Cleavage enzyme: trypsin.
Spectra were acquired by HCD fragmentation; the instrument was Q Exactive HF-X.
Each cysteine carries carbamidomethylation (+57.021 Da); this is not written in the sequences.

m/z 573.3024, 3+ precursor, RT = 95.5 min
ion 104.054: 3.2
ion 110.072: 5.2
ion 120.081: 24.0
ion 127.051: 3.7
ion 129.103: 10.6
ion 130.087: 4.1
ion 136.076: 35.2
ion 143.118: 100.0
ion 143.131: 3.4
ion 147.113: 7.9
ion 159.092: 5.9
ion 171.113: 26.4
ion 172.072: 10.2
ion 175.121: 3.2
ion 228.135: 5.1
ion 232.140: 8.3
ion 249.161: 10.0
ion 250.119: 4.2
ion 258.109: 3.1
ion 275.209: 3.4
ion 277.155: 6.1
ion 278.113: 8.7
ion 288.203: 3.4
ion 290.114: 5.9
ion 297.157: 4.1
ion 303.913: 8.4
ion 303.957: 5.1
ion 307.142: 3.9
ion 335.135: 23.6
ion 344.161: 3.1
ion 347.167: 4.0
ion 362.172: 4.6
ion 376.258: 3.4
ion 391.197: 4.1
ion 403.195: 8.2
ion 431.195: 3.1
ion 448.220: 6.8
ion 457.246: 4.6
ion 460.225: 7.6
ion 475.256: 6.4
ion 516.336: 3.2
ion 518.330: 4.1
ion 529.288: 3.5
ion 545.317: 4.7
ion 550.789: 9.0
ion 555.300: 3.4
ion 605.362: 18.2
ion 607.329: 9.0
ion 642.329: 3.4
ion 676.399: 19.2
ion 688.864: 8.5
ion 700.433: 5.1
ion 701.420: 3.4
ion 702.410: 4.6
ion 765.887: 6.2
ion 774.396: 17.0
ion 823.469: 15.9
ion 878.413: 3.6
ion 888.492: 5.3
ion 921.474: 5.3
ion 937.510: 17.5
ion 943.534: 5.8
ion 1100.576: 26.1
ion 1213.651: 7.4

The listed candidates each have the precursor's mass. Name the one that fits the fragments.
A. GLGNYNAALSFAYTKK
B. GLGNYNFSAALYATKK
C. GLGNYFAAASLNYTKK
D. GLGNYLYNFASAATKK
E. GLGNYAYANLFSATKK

D fits best. b and y ions that find a matching peak: 9 for A, 9 for B, 9 for C, 16 for D and 9 for E.

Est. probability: 99%
Explained peaks: 143.12 = a2, 136.08 = Imm-Y, 171.11 = b2, 1100.58 = y10, 120.08 = Imm-F, 335.14 = GNY internal, 676.40 = y7, 605.36 = y6, 937.51 = y9, 774.40 = y14++, 823.47 = y8, 129.10 = y1-H2O, 172.07 = GN internal, 249.16 = YL-CO internal, 550.79 = y10++, 607.33 = y11++, 278.11 = NY internal, 688.86 = y12++, 147.11 = y1, 1213.65 = y11, 448.22 = LGNY internal, 765.89 = y14-NH3++, 277.16 = YL internal, 228.14 = b3, 250.12 = NY-CO internal, 130.09 = y1-NH3, 518.33 = y5, 391.20 = NYL internal, 878.41 = b8-NH3, 275.21 = y2, 376.26 = y3